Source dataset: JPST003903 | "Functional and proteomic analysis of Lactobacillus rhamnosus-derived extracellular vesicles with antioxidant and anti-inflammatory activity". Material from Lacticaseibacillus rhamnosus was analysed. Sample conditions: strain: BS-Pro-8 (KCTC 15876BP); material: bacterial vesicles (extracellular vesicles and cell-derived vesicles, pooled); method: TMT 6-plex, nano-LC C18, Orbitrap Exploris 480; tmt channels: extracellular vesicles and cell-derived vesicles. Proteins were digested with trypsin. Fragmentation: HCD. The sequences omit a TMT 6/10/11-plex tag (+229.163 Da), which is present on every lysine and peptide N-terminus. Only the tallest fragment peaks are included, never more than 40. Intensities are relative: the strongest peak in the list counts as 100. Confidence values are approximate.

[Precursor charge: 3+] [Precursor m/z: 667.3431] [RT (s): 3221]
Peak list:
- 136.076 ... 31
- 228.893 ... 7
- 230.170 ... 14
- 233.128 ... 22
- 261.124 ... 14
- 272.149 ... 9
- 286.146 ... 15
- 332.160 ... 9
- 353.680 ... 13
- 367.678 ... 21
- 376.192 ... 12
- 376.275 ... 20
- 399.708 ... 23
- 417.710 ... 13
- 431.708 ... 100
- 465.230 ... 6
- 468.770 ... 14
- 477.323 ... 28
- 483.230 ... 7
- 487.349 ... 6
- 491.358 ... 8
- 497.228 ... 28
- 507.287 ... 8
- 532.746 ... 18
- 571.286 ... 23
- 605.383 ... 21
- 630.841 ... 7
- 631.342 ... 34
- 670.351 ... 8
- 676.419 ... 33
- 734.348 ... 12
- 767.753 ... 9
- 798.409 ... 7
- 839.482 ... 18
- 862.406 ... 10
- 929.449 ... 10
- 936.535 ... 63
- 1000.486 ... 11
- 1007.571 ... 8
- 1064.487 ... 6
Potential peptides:
#1 GM(ox)HYQMAPYAQTK | confident, 99%
Modifications: oxidation on M2
Molecular formula: C83[13C]8H140N20[15N]2O24S2
Calculated mass: 1999.0061 Da
Mass error: +0.7 ppm
Share of listed intensity explained: 79%
Backbone bonds with an ion: 10 of 12
Measured neutral mass: 1999.007 Da
Order not fixed by the main ion series: G1-H3
Peak labels:
ion	m/z
imm Y	136.08
tag ion	230.17
internal-PY-28	233.13
internal-PY	261.12
b3(2+)	286.15
internal-APY	332.16
b4(2+)	367.68
y1	376.28
b5(2+)	431.71
y6(2+)	468.77
y2	477.32
b6(2+)	497.23
b3-64	507.29
b7(2+)	532.75
b3	571.29
y3	605.38
b4-64	670.35
y4	676.42
b4	734.35
b5-64	798.41
y5	839.48
b5	862.41
b6-64	929.45
y6	936.54
b7-64	1000.49
y7	1007.57
b7	1064.49